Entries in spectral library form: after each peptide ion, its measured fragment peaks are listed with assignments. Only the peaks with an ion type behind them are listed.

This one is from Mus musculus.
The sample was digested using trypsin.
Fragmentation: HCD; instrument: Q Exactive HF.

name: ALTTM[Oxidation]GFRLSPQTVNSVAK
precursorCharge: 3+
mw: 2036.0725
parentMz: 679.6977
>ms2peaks
> [101.072,13] = immonium Q
> [104.053,8] = immonium M
> [120.081,100] = immonium F
> [129.102,44] = y1-18
> [130.087,35] = y1-17
> [147.113,48] = y1
> [157.097,8] = internal SP-28
> [157.134,88] = a2
> [185.093,12] = internal SP
> [185.129,43] = b2
> [201.122,10] = y2-17
> [218.150,20] = y2
> [286.175,11] = b3
> [472.267,14] = y9^2
> [518.293,12] = y5
> [617.356,7] = y6
> [673.693,11] = p-18^3
> [674.029,17] = p-17^3
> [718.414,19] = y7
> [752.418,34] = y14^2
> [793.936,11] = y15-64^2
> [794.436,13] = y15-64^2 M+1
> [825.938,31] = y15^2
> [829.442,12] = y8-17
> [844.465,18] = y16-64^2
> [846.458,10] = y8
> [876.460,24] = y16^2
> [894.989,26] = y17-64^2
> [926.986,34] = y17^2
> [927.486,43] = y17^2 M+1
> [943.520,21] = y9
Estimated probability: 99%

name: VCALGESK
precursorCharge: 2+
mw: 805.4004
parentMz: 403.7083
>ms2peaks
> [102.055,9] = immonium E
> [129.102,58] = y1-18
> [130.086,26] = y1-17
> [147.113,33] = y1
> [175.090,64] = a2
> [203.085,49] = b2
> [216.134,14] = y2-18
> [234.145,43] = y2
> [274.123,11] = b3
> [420.209,49] = y4
> [533.294,34] = y5
> [604.332,72] = y6
> [707.340,100] = y7
Estimated probability: 99%

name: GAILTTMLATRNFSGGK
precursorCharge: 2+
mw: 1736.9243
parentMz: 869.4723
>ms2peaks
> [101.071,20] = a2
> [104.053,9] = immonium M
> [120.081,32] = immonium F
> [129.102,44] = y1-18
> [130.087,21] = y1-17
> [147.113,49] = y1
> [204.135,11] = y2
> [214.154,7] = a3
> [215.139,8] = internal LT
> [242.150,100] = b3
> [261.157,21] = y3
> [348.189,17] = y4
> [355.236,8] = b4
> [641.838,17] = y12^2
> [692.362,32] = y13^2
> [748.898,56] = y14^2
> [765.407,18] = y7
> [805.440,20] = y15^2
> [860.955,32] = p-17^2
> [866.449,28] = y8
> [920.459,8] = y9-17
> [937.489,63] = y9
> [1033.529,7] = y10-17
> [1050.568,71] = y10
> [1129.633,7] = b11
> [1181.611,49] = y11
> [1282.668,65] = y12
> [1383.713,86] = y13
> [1390.758,9] = b13
> [1477.777,7] = b14
> [1496.787,25] = y14
> [1534.803,7] = b15
Estimated probability: 99%